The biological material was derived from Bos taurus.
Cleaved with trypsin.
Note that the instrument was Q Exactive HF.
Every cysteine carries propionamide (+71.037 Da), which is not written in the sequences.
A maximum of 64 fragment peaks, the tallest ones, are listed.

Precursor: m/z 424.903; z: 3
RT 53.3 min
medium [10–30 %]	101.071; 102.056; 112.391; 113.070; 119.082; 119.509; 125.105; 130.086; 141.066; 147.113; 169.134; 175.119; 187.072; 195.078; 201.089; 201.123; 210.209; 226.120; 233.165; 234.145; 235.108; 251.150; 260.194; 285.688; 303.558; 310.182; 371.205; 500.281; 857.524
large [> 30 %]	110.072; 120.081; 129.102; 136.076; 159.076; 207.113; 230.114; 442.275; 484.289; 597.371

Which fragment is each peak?
147.11  y1
234.15  y2
371.21  y3
484.29  y4
597.37  y5
857.52  y7
187.07  b2
129.10  y1-H2O
130.09  y1-NH3
159.08  a2
230.11  int(TQ)
251.15  int(LH)
101.07  immonium Q
110.07  immonium H
120.08  immonium F

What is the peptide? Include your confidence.
1. DATQFIILHSK, probability 99%

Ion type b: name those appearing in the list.
b2.

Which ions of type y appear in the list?
y1, y2, y3, y4, y5 and y7.

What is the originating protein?
Endoplasmic reticulum aminopeptidase 2 (ERAP2, A6QPT7), residues 97 to 107.